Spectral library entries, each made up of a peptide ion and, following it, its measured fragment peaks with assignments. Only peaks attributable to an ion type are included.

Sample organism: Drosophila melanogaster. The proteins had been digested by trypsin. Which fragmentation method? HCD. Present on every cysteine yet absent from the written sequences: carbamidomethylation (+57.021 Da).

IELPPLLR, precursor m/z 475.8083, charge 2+
BEGIN PEAKS
102.056 <3.5> (imm(E))
175.120 <7.7> (y1)
183.150 <5.4> (internal LP-CO)
211.145 <4.1> (internal LP)
215.140 <47.1> (a2)
243.135 <73.3> (b2)
288.205 <1.4> (y2)
298.201 <16.4> (y5²⁺)
308.198 <1.6> (internal LPP)
356.220 <2.2> (b3)
401.289 <1.8> (y3)
421.282 <2.6> (internal LPPL)
481.314 <2.3> (y4-NH3)
498.342 <30.5> (y4)
578.369 <6.4> (y5-NH3)
595.395 <100.0> (y5)
691.453 <1.7> (y6-NH3)
708.480 <53.9> (y6)
819.515 <3.1> (y7-H2O)
837.523 <18.1> (y7)
END PEAKS
Probability: 99%